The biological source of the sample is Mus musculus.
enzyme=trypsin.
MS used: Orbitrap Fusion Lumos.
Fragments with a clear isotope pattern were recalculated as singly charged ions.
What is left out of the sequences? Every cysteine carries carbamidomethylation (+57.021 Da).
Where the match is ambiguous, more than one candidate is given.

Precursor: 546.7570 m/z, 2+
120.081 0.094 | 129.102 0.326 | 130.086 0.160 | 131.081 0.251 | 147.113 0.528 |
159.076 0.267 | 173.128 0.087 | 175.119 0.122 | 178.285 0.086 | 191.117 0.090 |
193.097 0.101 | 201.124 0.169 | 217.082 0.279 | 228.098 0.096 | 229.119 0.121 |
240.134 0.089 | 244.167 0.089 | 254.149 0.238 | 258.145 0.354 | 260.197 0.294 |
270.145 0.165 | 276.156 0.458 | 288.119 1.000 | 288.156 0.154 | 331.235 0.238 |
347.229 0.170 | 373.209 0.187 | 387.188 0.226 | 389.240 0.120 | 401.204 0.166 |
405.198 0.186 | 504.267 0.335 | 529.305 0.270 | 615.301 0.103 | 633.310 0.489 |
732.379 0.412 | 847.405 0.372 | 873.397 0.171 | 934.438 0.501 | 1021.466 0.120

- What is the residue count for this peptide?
  Residues: 10.

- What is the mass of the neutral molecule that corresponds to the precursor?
  1091.499 Da. Working: subtract the proton mass 1.00728 from the m/z, then multiply by 2.

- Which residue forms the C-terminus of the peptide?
  Lysine, i.e. K.

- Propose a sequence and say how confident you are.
  * ASSDVEVEEK (prob. 99%)

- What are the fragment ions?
  m/z 147.11: y1
m/z 934.44: y8
m/z 633.31: y5
m/z 276.16: y2
m/z 732.38: y6
m/z 847.41: y7
m/z 258.15: y2-H2O
m/z 504.27: y4
m/z 129.10: y1-H2O
m/z 159.08: b2
m/z 131.08: a2
m/z 387.19: y3-H2O
m/z 405.20: y3
m/z 201.12: internal VE-CO
m/z 130.09: y1-NH3
m/z 229.12: internal VE
m/z 1021.47: y9
m/z 615.30: y5-H2O
m/z 228.10: b3-H2O

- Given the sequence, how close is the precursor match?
  A theoretical m/z of 546.7564 puts the error at +1.1 ppm.

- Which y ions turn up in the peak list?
  y1, y2, y3, y4, y5, y6, y7, y8 and y9.